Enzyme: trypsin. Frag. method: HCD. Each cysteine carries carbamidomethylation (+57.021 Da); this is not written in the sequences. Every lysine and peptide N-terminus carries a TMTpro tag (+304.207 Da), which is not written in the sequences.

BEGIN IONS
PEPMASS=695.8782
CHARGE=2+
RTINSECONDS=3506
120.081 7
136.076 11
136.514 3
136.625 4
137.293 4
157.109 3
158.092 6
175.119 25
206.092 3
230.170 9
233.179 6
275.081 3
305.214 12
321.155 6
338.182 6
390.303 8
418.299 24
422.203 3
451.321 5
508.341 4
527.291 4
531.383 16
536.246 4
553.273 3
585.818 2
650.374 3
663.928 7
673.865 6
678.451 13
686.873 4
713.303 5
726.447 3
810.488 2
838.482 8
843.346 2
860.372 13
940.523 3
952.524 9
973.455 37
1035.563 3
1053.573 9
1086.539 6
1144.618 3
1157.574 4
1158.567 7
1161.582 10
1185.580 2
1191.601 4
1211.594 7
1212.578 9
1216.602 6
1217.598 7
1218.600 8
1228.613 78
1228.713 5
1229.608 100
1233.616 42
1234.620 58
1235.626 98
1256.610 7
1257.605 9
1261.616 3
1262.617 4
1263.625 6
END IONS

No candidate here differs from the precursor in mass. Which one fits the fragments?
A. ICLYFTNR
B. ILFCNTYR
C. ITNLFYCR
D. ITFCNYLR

Answer: B
Tally of matched b and y ions: 3 for A, 12 for B, 3 for C and 3 for D.

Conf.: secure
Peak annotations:
imm. F	120.081
imm. Y	136.076
y1-H2O	157.109
y1-NH3	158.092
y1	175.119
intact tag	305.214
y2-NH3	321.155
y2	338.182
a1	390.303
b1	418.299
y3-NH3	422.203
b2	531.383
y4-NH3	536.246
y4	553.273
b3	678.451
precursor-H2O++	686.873
y5	713.303
a4	810.488
b4	838.482
y6-NH3	843.346
y6	860.372
b5	952.524
y7	973.455
b6-H2O	1035.563
b6	1053.573